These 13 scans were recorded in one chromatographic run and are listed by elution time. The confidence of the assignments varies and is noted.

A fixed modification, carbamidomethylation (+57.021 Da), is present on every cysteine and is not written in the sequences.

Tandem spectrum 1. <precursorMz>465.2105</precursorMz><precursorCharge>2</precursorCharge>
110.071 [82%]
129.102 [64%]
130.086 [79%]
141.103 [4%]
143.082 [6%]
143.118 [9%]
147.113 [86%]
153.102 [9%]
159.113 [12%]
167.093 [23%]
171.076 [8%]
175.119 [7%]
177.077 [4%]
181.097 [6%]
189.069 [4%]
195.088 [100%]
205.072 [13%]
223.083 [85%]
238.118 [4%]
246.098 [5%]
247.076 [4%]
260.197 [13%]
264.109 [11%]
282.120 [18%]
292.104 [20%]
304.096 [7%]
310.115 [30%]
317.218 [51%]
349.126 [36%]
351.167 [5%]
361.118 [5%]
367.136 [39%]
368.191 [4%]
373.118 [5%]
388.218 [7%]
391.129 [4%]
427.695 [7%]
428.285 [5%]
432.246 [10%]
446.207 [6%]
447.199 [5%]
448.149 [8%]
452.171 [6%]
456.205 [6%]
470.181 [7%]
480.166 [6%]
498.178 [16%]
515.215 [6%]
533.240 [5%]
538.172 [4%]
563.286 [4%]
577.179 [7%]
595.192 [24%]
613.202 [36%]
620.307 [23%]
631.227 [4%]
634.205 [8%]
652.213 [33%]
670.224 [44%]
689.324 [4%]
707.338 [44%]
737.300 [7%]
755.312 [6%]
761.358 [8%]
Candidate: (fo)-GHSGMDGLK, probable, 90%
Matched intensity: 82%
Bonds covered: 7 of 8
Observed mass: 928.406 Da
Stretches of unproven order: G1-H2
Fragment annotation:
mz,ion
110.071,Imm-H
129.102,y1-H2O+
130.086,y1-NH3+
147.113,y1+
189.069,internal GM
195.088,a2+
205.072,b2-H2O+
223.083,b2+
247.076,internal MD
260.197,y2+
282.120,a3+
292.104,b3-H2O+
304.096,internal GMD
310.115,b3+
317.218,y3+
349.126,b4-H2O+
361.118,internal GMDG
367.136,b4+
391.129,internal SGMD
432.246,y4+
456.205,p-H2O++
470.181,a5+
480.166,b5-H2O+
498.178,b5+
563.286,y5+
595.192,b6-H2O+
613.202,b6+
620.307,y6+
652.213,b7-H2O+
670.224,b7+
689.324,y7-H2O+
707.338,y7+

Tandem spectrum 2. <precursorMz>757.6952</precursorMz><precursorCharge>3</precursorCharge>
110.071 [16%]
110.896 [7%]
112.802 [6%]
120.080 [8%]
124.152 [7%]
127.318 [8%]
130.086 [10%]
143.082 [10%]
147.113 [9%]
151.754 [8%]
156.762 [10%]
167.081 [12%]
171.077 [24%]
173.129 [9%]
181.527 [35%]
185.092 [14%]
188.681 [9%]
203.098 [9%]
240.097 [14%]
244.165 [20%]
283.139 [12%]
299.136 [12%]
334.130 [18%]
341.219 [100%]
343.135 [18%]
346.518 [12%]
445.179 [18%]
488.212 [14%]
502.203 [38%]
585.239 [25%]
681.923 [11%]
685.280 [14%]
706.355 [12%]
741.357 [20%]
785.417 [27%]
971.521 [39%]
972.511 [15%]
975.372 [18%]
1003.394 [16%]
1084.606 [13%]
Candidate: M(ox)ET(-h2o)THSFGNPSISVSTQQPPK, unlikely, 15%; alternatively M(ox)ETT(-h2o)HSFGNPSISVSTQQPPK, unlikely, 15%; alternatively M(ox)ETTHS(-h2o)FGNPSISVSTQQPPK, unlikely, 5%; alternatively anything else, likely, 65%
Observed mass: 2270.064 Da
Fragment annotation under the best match:
mz,ion
110.071,Imm-H
120.080,Imm-F
130.086,y1-NH3+
147.113,y1+
167.081,internal T(-h2o)T-H2O
185.092,internal T(-h2o)T
244.165,y2+
299.136,internal NPS
334.130,b6-H2O++
341.219,y3+
343.135,b6++
445.179,b8++
502.203,b9++
585.239,b11-H2O++
785.417,y7+
971.521,y9+
1003.394,b9+
1084.606,y10+

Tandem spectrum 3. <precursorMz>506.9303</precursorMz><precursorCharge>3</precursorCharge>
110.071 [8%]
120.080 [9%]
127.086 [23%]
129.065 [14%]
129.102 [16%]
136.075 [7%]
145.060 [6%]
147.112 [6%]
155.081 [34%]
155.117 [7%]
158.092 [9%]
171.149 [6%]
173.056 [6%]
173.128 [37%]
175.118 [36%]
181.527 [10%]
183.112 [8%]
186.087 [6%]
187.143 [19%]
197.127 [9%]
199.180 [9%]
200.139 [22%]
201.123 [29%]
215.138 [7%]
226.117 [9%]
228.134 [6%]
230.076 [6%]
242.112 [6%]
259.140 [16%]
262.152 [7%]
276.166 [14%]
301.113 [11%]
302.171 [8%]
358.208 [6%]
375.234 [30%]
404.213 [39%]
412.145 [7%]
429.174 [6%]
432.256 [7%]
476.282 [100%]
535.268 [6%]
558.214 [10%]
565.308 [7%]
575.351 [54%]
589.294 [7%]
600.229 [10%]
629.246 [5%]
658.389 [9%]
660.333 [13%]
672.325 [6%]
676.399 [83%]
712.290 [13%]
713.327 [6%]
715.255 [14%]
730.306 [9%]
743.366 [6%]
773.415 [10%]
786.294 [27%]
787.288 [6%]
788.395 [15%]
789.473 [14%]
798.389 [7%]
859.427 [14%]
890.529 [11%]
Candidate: AGN(deam)GQEATITVTVTR, probable, 95%
Matched intensity: 59%
Bonds covered: 12 of 14
Observed mass: 1517.769 Da
Stretches of unproven order: A1-G2, N3-G4
Fragment annotation:
mz,ion
129.065,b2+
145.060,internal GN(deam)-CO
158.092,y1-NH3+
173.056,internal GN(deam)
173.128,internal TV-CO
175.118,y1+
183.112,internal TV-H2O
186.087,internal GQ
187.143,internal TI-CO
197.127,internal TI-H2O
201.123,internal TV
215.138,internal TI
230.076,internal GN(deam)G
259.140,y2-NH3+
276.166,y2+
301.113,b4+
302.171,internal TVT
358.208,y3-NH3+
375.234,y3+
412.145,b5-NH3+
429.174,b5+
476.282,y4+
558.214,b6+
575.351,y5+
629.246,b7+
658.389,y6-H2O+
676.399,y6+
712.290,b8-H2O+
730.306,b8+
890.529,y8+

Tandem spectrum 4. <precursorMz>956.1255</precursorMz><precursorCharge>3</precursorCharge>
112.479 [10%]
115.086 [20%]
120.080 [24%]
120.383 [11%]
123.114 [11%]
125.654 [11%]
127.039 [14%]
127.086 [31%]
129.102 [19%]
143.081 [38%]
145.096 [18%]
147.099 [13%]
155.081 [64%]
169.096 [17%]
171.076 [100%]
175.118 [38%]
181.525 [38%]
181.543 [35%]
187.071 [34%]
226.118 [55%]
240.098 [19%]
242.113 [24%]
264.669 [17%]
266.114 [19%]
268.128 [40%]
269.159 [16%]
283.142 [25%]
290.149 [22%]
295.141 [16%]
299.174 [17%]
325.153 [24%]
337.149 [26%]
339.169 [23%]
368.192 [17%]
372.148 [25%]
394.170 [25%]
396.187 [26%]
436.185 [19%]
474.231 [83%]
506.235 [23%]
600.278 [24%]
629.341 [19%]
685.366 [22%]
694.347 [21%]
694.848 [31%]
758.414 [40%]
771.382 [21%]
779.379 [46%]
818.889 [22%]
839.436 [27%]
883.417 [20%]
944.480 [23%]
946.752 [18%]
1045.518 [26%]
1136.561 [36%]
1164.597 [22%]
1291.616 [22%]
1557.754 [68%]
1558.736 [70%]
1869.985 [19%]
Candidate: GEQGPAGPP(ox)GFQGLP(ox)GPSGTTGEVGKP(ox)GER, unlikely, 35%; alternatively anything else, likely, 65%
Observed mass: 2865.355 Da
Fragment annotation:
mz,ion
120.080,Imm-F
175.118,y1+
187.071,b2+
226.118,internal GPA
242.113,internal GPS
268.128,internal GPP(ox)
283.142,internal QGP
325.153,internal GPP(ox)G
339.169,internal AGPP(ox)
372.148,b4+
474.231,y4+
600.278,internal PP(ox)GFQG
694.347,y14++
694.848,y14++ M+1
758.414,y7+
779.379,y16++
944.480,y9+
1045.518,y10+
1291.616,b14-H2O+
1557.754,y16+
1558.736,b17-H2O+

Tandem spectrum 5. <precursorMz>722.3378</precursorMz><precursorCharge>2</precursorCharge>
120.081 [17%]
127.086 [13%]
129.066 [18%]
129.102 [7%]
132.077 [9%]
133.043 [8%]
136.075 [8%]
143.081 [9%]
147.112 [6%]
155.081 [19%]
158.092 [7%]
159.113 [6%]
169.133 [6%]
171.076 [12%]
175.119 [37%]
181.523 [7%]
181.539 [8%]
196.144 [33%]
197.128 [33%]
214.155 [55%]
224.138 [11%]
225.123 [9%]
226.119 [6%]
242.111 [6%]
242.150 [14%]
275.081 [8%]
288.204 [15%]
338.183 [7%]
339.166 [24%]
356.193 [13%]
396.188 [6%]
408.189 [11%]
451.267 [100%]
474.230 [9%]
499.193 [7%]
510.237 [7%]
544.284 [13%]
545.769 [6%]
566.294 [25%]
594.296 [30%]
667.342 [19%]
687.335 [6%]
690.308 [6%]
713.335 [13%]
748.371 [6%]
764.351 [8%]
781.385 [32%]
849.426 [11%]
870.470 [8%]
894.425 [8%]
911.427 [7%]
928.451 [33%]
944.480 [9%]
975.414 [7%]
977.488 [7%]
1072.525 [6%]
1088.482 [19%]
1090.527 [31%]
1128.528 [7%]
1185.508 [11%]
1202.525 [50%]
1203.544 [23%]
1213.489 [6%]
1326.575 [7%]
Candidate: QINCFNTN(deam)YLR, confident, 99%
Matched intensity: 57%
Bonds covered: 9 of 10
Observed mass: 1442.661 Da
Stretches of unproven order: Q1-I2
Fragment annotation:
mz,ion
120.081,Imm-F
133.043,Imm-C(cam)
136.075,Imm-Y
158.092,y1-NH3+
175.119,y1+
214.155,a2+
224.138,b2-H2O+
225.123,b2-NH3+
242.150,b2+
275.081,internal NC
288.204,y2+
338.183,b3-H2O+
339.166,b3-NH3+
356.193,b3+
451.267,y3+
499.193,b4-NH3+
566.294,y4+
667.342,y5+
713.335,p-H2O++
764.351,y6-NH3+
781.385,y6+
911.427,y7-NH3+
928.451,y7+
1088.482,y8+
1185.508,y9-NH3+
1202.525,y9+

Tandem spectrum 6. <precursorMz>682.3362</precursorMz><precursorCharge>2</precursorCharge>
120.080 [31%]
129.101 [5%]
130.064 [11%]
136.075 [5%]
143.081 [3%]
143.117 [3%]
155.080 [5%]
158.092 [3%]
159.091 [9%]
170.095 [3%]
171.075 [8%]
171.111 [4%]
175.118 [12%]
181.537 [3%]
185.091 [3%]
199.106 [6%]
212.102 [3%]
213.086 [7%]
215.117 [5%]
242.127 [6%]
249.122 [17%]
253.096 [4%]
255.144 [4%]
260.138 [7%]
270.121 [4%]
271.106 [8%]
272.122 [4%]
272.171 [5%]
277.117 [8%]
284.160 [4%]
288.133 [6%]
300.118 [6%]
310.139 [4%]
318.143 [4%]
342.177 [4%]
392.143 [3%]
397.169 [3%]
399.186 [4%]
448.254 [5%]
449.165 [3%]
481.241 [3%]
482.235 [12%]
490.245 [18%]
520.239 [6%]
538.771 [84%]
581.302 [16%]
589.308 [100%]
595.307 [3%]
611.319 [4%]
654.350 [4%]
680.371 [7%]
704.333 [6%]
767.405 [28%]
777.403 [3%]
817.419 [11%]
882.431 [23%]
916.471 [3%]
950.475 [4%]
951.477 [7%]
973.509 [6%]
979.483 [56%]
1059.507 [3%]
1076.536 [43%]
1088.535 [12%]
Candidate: WTPPDSVVSGYR, confident, 99%
Matched intensity: 54%
Bonds covered: 8 of 11
Observed mass: 1362.658 Da
Stretches of unproven order: W1-T2, S9-Y11
Fragment annotation:
mz,ion
136.075,Imm-Y
158.092,y1-NH3+
159.091,Imm-W
171.111,internal TP-CO
175.118,y1+
185.091,internal PD-CO
199.106,internal TP
213.086,internal PD
260.138,a2+
270.121,b2-H2O+
288.133,b2+
300.118,internal PDS
310.139,internal PPD
397.169,internal PPDS
399.186,internal PDSV
481.241,y9-H2O++
482.235,b4+
490.245,y9++
538.771,y10++
581.302,y5+
595.307,internal PPDSVV
680.371,y6+
767.405,y7+
882.431,b8+
979.483,y9+
1059.507,y10-NH3+
1076.536,y10+

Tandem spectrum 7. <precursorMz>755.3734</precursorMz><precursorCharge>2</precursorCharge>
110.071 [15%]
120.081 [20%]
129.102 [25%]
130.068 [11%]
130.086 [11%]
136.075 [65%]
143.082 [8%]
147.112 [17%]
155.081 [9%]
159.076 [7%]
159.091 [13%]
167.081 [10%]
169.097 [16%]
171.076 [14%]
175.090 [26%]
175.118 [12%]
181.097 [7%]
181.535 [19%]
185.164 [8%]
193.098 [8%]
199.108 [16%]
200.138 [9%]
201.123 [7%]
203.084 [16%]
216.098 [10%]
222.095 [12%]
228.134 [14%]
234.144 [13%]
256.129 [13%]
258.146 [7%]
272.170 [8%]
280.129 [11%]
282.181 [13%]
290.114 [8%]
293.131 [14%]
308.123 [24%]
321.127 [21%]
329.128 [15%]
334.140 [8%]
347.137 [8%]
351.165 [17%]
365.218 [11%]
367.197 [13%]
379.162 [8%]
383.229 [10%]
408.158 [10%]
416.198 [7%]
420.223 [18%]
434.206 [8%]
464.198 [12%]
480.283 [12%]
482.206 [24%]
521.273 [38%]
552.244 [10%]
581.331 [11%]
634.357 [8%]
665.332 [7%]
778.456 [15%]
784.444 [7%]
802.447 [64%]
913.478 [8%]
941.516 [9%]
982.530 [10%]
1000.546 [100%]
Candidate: MASGYPTPAITWSK, confident, 99%
Matched intensity: 60%
Bonds covered: 10 of 13
Observed mass: 1508.732 Da
Stretches of unproven order: M1-A2, P6-T7, P8-A9
Fragment annotation:
mz,ion
129.102,y1-H2O+
130.086,y1-NH3+
136.075,Imm-Y
147.112,y1+
159.076,internal AS
159.091,Imm-W
169.097,internal PA
175.090,a2+
181.097,internal PT-H2O
199.108,internal PT
203.084,b2+
216.098,internal ASG
234.144,y2+
282.181,internal PAI
290.114,b3+
308.123,internal SGY
329.128,b4-H2O+
347.137,b4+
367.197,internal PTPA
379.162,internal ASGY
383.229,internal TPAI
420.223,y3+
480.283,internal PTPAI
521.273,y4+
581.331,internal PTPAIT
634.357,y5+
802.447,y7+
982.530,y9-H2O+
1000.546,y9+

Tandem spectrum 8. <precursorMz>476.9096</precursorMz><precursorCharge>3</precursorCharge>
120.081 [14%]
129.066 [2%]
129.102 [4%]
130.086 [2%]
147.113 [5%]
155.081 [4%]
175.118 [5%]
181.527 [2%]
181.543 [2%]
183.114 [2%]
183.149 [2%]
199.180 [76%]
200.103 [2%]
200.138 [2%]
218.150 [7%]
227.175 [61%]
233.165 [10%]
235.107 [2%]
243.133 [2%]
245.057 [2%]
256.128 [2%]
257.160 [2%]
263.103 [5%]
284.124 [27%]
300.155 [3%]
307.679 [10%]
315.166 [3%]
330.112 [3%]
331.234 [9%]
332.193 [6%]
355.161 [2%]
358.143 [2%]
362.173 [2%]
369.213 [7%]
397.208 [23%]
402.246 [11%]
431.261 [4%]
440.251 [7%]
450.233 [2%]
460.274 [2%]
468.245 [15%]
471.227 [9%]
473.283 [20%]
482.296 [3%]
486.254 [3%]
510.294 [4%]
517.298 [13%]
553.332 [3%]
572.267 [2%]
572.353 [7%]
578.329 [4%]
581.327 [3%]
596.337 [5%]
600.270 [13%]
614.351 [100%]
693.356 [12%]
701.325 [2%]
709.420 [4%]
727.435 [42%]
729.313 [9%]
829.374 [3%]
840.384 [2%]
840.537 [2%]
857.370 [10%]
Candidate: M(ox)D(-h2o)LLEEQVAGAVR, possible, 40%; alternatively anything else, possible, 60%
Observed mass: 1427.707 Da
Fragment annotation:
mz,ion
175.118,y1+
245.057,b2+
257.160,y2-NH3+
358.143,b3+
402.246,y4+
471.227,b4+
473.283,y5+
572.353,y6+
600.270,b5+
729.313,b6+
829.374,a7+
857.370,b7+

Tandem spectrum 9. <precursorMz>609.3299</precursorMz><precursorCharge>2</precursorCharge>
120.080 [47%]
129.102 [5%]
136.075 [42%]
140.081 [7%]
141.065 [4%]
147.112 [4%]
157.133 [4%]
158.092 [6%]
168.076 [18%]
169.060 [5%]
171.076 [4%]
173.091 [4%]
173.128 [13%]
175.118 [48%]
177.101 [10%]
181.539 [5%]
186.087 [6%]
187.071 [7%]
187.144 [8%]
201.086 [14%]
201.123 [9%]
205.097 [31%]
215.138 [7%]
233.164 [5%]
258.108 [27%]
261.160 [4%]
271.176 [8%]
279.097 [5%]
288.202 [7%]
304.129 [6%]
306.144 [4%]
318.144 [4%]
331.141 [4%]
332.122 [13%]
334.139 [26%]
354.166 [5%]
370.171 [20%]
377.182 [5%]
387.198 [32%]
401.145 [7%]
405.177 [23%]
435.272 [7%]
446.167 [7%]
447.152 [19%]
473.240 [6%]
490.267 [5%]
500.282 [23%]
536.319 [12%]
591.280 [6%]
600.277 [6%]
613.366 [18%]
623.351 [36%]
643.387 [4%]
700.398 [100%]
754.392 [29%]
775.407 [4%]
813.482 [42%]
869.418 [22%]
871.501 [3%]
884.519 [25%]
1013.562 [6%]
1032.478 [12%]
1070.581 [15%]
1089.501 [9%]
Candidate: FGQ(deam)AISLLPDR, confident, 99%
Matched intensity: 60%
Bonds covered: 9 of 10
Observed mass: 1216.645 Da
Stretches of unproven order: P9-D10
Fragment annotation:
mz,ion
120.080,Imm-F
158.092,y1-NH3+
173.091,internal Q(deam)A-CO
173.128,internal IS-CO
175.118,y1+
177.101,a2+
187.071,internal GQ(deam)
201.086,internal Q(deam)A
201.123,internal IS
205.097,b2+
258.108,internal GQ(deam)A
306.144,a3+
334.139,b3+
370.171,y3-NH3+
377.182,a4+
387.198,y3+
405.177,b4+
500.282,y4+
613.366,y5+
700.398,y6+
813.482,y7+
884.519,y8+
1013.562,y9+
1070.581,y10+

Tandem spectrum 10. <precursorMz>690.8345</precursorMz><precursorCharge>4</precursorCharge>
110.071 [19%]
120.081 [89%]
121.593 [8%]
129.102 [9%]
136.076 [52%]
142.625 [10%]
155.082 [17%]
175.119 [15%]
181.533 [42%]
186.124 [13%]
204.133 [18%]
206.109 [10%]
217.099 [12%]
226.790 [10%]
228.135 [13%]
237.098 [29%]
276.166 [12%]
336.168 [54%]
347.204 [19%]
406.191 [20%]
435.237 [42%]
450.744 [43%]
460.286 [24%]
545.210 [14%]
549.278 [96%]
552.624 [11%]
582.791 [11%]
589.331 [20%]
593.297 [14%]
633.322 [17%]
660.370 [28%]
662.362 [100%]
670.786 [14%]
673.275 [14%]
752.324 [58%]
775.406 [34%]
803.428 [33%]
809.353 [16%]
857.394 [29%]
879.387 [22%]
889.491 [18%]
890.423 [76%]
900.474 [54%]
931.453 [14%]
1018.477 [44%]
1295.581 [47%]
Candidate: YEDHTGKPGPEEYPLFPGINLSDGK, probable, 90%
Matched intensity: 38%
Bonds covered: 10 of 24
Observed mass: 2759.309 Da
Stretches of unproven order: Y1-H4, T5-E11, P14-L15, G18-I19, N20-L21, S22-D23, G24-K25
Fragment annotation:
mz,ion
110.071,Imm-H
120.081,Imm-F
129.102,y1-H2O+
136.076,Imm-Y
186.124,y2-H2O+
204.133,y2+
406.191,y4+
450.744,y9++
545.210,b4+
633.322,y6+
670.786,b12++
752.324,b13++
775.406,y14++
803.428,y8+
857.394,b15++
900.474,y9+

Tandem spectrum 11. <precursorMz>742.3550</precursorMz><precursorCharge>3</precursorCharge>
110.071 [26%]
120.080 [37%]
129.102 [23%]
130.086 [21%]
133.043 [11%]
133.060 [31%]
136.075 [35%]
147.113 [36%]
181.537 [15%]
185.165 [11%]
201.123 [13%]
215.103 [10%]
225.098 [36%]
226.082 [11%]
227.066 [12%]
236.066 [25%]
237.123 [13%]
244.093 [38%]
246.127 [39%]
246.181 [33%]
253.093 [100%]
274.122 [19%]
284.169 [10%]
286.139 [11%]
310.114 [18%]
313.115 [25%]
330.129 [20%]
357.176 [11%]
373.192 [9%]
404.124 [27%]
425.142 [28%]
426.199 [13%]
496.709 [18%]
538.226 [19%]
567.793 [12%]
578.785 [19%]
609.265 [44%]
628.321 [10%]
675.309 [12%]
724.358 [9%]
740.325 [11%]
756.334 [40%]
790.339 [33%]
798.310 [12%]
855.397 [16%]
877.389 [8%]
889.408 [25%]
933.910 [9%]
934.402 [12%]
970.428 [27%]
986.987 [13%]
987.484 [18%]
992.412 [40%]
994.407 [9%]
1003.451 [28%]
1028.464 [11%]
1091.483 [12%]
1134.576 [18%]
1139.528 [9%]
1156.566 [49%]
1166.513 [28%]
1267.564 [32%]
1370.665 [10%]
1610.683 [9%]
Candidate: DHGDLAFVDVPNDSSFQIVK with a sodium ion in place of a proton (+21.982 Da) (unlocalised), probable, 90%
Observed mass: 2224.043 Da
Fragment annotation:
mz,ion
110.071,Imm-H
120.080,Imm-F
129.102,y1-H2O+
130.086,y1-NH3+
147.113,y1+
215.103,internal VD
225.098,a2+
246.181,y2+
253.093,b2+
286.139,internal GDL
310.114,b3+
357.176,internal GDLA
425.142,b4+
426.199,internal DVPN
538.226,b5+
578.785,y10++
609.265,b6+
628.321,y11++
756.334,b7+
855.397,b8+
933.910,b17++
970.428,b9+
986.987,y18++
987.484,y18++ M+1
1139.528,y10-NH3+
1156.566,y10+
1370.665,y12+

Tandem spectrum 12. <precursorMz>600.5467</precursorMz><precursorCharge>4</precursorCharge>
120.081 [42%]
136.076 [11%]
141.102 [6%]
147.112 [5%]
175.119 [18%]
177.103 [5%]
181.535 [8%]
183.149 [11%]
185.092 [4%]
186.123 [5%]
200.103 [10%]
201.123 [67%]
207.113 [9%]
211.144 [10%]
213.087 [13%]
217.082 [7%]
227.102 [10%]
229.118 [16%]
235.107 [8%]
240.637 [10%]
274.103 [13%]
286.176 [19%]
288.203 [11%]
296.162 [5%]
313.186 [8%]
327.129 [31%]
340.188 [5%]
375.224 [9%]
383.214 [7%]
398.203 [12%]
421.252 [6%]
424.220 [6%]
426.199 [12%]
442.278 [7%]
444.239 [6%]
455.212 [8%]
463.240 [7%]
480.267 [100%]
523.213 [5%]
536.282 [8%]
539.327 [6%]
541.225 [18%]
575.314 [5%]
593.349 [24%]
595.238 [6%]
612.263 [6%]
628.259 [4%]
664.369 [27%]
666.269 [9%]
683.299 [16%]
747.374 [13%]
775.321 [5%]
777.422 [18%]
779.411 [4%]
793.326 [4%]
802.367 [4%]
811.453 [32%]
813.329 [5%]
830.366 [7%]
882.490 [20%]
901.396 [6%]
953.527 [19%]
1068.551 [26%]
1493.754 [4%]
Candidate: N(deam)ISEGFSGIPDNVDAAFALPAHR, probable, 95%
Matched intensity: 67%
Bonds covered: 11 of 22
Observed mass: 2398.158 Da
Stretches of unproven order: N1-I2, S3-G8, P10-V13, F17-A18, A21-H22
Fragment annotation:
mz,ion
120.081,Imm-F
175.119,y1+
183.149,internal IP-CO
185.092,internal PD-CO
201.123,a2+
207.113,internal FS-CO
211.144,internal IP
213.087,internal PD
217.082,internal SE
229.118,b2+
235.107,internal FS
240.637,y4++
274.103,internal SEG
327.129,internal PDN
383.214,y3+
426.199,internal PDNV
463.240,y4-NH3+
480.267,y4+
536.282,y15+++
541.225,internal PDNVD
575.314,y11-H2O++
593.349,y5+
612.263,internal PDNVDA
747.374,y14++
775.321,b8-H2O+
793.326,b8+
811.453,y7+
882.490,y8+
953.527,y9+
1068.551,y10+
1493.754,y14+

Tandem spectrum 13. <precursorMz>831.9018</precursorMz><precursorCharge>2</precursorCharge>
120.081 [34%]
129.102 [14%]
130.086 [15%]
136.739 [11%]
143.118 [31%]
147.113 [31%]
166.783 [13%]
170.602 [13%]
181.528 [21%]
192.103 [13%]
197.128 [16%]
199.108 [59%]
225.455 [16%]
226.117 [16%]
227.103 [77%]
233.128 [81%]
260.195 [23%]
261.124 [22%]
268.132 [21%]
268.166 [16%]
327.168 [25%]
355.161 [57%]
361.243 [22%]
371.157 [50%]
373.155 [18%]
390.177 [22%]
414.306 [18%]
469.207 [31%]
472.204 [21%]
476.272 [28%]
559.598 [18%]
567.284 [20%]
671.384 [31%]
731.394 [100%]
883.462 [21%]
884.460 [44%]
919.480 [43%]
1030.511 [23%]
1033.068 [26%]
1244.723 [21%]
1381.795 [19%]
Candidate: PEQNFQSTPSADTLK, confident, 99%
Matched intensity: 56%
Bonds covered: 9 of 14
Observed mass: 1661.789 Da
Stretches of unproven order: P1-E2, F5-Q6, S7-T8, P9-A11
Fragment annotation:
mz,ion
120.081,Imm-F
129.102,y1-H2O+
130.086,y1-NH3+
147.113,y1+
199.108,a2+
227.103,b2+
260.195,y2+
327.168,a3+
355.161,b3+
361.243,y3+
371.157,internal PSAD
390.177,internal QNF
469.207,b4+
472.204,internal PSADT
476.272,y4+
731.394,y7+
919.480,y9+
1030.511,y10-NH3+

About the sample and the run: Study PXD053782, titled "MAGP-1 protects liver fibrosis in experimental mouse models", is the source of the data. Organism of origin: Mus musculus. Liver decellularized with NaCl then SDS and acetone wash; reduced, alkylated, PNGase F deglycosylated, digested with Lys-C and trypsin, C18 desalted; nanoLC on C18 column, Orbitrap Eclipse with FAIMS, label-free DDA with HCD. Recorded for this sample: material: liver extracellular matrix scaffold; genotype: wild type (Mfap2+/+ littermate); treatment: carbon tetrachloride (CCl4) injection; time: 8 weeks of CCl4; extract: decellularized insoluble matrix, in-solution digest. Digestion protease: trypsin. Precursor fragmentation: HCD.